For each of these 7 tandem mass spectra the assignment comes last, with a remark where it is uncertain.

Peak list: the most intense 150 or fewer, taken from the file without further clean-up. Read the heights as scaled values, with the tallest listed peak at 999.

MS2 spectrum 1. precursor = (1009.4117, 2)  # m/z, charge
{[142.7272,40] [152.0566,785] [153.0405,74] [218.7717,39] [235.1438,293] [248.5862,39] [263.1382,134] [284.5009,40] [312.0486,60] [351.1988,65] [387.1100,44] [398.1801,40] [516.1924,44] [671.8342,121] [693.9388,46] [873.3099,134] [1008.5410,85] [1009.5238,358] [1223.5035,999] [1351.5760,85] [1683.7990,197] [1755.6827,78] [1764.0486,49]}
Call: YVSDSDGAPSDEDDVDFGK
P(correct): 0.60
Other candidates: something else (0.40)
Fragment ions: a_2 (235.1438); b_2 (263.1382); y_3 (351.1988); y_11 (1223.5035); y_13 (1351.5760); y_17 (1755.6827)

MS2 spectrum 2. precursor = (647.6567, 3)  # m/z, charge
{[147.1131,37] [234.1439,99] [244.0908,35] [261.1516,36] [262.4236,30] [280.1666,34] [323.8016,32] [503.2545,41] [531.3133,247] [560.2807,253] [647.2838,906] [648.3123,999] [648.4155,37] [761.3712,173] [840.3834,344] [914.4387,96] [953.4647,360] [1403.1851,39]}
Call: LPERVNEDVQDDPTVSK
P(correct): 0.90
Other candidates: nothing close
Precursor mass error: -0.2 ppm
Share of listed intensity explained: 28%
Species: Caenorhabditis elegans
Fragment ions: y_1 (147.1131); y_2 (234.1439); internal-NE (244.0908); y_5 (531.3133); y_7 (761.3712); y_16^2 (914.4387); b_8 (953.4647)

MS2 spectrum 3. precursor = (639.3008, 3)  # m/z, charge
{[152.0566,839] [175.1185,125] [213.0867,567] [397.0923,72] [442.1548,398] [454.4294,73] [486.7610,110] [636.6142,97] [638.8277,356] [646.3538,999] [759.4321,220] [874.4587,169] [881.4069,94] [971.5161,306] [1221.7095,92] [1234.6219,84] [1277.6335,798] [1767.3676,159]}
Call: ETNDIQEDPDITEQLR
P(correct): 0.90
Other candidates: nothing close
Precursor mass error: -0.1 ppm
Share of listed intensity explained: 50%
Species: Caenorhabditis elegans
Fragment ions: y_1 (175.1185); b_2-H2O (213.0867); b_4-H2O (442.1548); y_5 (646.3538); y_6 (759.4321); y_7 (874.4587); y_8 (971.5161)

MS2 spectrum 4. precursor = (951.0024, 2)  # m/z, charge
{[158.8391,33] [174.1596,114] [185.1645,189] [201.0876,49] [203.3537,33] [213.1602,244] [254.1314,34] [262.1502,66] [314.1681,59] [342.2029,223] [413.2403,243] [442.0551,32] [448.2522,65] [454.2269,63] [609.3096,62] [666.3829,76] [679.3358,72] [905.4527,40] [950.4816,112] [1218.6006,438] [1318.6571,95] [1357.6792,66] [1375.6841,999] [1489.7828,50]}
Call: LVEALGTPSQTVQESVSR
P(correct): 0.99
Other candidates: nothing close
Precursor mass error: +0.0 ppm
Share of listed intensity explained: 71%
Species: Caenorhabditis elegans
Fragment ions: a_2 (185.1645); internal-EA (201.0876); b_2 (213.1602); y_2 (262.1502); b_3 (342.2029); b_4 (413.2403); y_4 (448.2522); y_11^2 (609.3096); b_7-H2O (666.3829); y_13-H2O^2 (679.3358); y_12 (1318.6571); y_13-H2O (1357.6792); y_13 (1375.6841)

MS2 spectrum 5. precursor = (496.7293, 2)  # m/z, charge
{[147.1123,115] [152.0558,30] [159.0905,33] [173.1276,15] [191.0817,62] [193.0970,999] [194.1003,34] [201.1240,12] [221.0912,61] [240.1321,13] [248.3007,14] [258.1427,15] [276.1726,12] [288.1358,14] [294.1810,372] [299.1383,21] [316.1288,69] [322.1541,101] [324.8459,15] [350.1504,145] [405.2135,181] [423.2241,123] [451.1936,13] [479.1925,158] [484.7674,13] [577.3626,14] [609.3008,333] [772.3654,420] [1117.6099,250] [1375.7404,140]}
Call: GYYWEFK
P(correct): 0.99
Other candidates: nothing close
Precursor mass error: +0.1 ppm
Share of listed intensity explained: 84%
Species: Caenorhabditis elegans
Fragment ions: y_1 (147.1123); W immonium (159.0905); a_2 (193.0970); a_2 13C (194.1003); b_2 (221.0912); y_2-H2O (276.1726); internal-WE-CO (288.1358); y_2 (294.1810); internal-WE (316.1288); internal-YW-CO (322.1541); internal-YW (350.1504); y_3-H2O (405.2135); y_3 (423.2241); internal-YWE (479.1925); y_4 (609.3008); y_5 (772.3654)

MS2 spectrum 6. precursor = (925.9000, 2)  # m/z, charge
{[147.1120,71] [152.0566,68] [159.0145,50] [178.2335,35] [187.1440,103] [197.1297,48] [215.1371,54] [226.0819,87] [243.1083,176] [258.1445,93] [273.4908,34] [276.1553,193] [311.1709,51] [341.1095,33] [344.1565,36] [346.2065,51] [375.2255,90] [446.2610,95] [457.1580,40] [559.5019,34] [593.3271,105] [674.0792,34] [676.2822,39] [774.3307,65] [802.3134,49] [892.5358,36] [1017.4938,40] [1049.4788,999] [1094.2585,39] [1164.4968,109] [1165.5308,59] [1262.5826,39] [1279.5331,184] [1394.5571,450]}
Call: ITNQDDDPDEDFAVEK
P(correct): 0.99
Other candidates: nothing close
Precursor mass error: +0.0 ppm
Share of listed intensity explained: 82%
Species: Caenorhabditis elegans
Fragment ions: y_1 (147.1120); a_2 (187.1440); b_2-H2O (197.1297); b_2 (215.1371); internal-NQ (243.1083); y_2-H2O (258.1445); y_2 (276.1553); b_3-H2O (311.1709); internal-TNQ (344.1565); y_3 (375.2255); y_4 (446.2610); internal-DPDE (457.1580); y_5 (593.3271); a_7 (774.3307); b_7 (802.3134); y_9 (1049.4788); y_10 (1164.4968); y_11 (1279.5331); y_12 (1394.5571)

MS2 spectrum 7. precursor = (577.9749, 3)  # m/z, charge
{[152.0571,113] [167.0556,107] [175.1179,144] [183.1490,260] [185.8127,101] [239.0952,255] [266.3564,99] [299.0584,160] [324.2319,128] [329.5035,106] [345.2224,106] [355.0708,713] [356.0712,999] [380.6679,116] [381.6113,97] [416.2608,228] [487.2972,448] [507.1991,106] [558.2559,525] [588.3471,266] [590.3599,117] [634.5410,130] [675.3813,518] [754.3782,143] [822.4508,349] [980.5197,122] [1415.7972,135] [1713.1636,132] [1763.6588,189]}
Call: GVPISMEPVFSTAAGIR
P(correct): 0.90
Other candidates: nothing close
Precursor mass error: +0.2 ppm
Share of listed intensity explained: 37%
Species: Caenorhabditis elegans
Fragment ions: y_1 (175.1179); y_3 (345.2224); y_4 (416.2608); y_5 (487.2972); internal-PISME (558.2559); y_6 (588.3471); y_7 (675.3813); y_8 (822.4508)

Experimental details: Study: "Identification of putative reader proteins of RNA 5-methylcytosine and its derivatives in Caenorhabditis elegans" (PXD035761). The sample under study is from Caenorhabditis elegans. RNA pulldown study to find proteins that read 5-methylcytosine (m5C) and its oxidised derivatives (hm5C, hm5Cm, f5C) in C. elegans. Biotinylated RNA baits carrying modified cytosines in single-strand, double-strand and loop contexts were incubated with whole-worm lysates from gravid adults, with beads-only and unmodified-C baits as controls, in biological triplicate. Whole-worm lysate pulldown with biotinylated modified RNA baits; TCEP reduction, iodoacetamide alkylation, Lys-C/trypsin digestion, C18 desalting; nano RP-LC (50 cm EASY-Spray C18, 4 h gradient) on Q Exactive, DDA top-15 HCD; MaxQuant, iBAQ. Peptides were generated by digestion with trypsin. Instrument = Q Exactive. Fragment peaks have been charge-reduced to 1+ wherever their charge could be determined.